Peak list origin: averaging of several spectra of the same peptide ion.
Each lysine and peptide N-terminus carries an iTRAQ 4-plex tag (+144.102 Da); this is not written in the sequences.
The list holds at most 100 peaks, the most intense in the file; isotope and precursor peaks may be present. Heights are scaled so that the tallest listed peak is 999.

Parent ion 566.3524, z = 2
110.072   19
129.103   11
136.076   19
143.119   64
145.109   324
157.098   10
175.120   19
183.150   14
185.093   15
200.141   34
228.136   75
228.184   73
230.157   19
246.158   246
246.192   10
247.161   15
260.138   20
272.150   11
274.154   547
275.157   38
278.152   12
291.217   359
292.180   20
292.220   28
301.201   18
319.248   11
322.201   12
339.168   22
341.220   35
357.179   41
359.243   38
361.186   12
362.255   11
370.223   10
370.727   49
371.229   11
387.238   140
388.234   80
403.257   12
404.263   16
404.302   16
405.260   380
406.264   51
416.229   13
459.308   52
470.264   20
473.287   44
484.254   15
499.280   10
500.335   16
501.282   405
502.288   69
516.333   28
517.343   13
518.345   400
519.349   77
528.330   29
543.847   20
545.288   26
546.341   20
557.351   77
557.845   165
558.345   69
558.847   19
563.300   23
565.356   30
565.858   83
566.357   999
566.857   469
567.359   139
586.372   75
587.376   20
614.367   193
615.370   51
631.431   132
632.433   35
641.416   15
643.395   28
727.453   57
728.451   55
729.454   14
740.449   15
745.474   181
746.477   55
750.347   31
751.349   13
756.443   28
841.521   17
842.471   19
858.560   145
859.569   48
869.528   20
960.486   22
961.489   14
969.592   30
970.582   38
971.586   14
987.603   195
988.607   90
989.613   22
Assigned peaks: 291.22 -> y1, 405.26 -> y2, 518.35 -> y3, 631.43 -> y4, 745.47 -> y5, 858.56 -> y6, 274.15 -> b1, 387.24 -> b2, 501.28 -> b3, 614.37 -> b4, 727.45 -> b5, 388.23 -> y2-NH3, 500.34 -> y3-H2O, 484.25 -> b3-NH3, 246.16 -> a1, 359.24 -> a2, 473.29 -> a3, 586.37 -> a4, 557.35 -> prec-H2O(2+), 557.85 -> prec-NH3(2+), 566.36 -> prec(2+), 200.14 -> IN-CO internal, 228.14 -> IN internal, 341.22 -> INI internal, 145.11 -> intact tag, 247.16 -> a1 13C, 275.16 -> b1 13C, 292.22 -> y1 13C, 406.26 -> y2 13C, 502.29 -> b3 13C, 519.35 -> y3 13C, 558.35 -> prec-NH3(2+) 13C, 558.85 -> prec-NH3(2+) 13C2, 566.86 -> prec(2+) 13C, 567.36 -> prec(2+) 13C2, 587.38 -> a4 13C, 615.37 -> b4 13C, 632.43 -> y4 13C, 746.48 -> y5 13C, 859.57 -> y6 13C
Best match: EINILNK
How sure: 0.99
Also possible: none close
Modified residues: only the fixed ones
Molecular formula: C45[13C]6H90N12[15N]2O14
Cleavages seen: 6 of 6
Protein match: Protein PF3D7_1417600 (PF14_0175, Q8ILR9)
Location: 2131-2137
Order not shown by the fragments: none

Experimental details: Organism(s): Plasmodium falciparum. The method of fragmentation was HCD.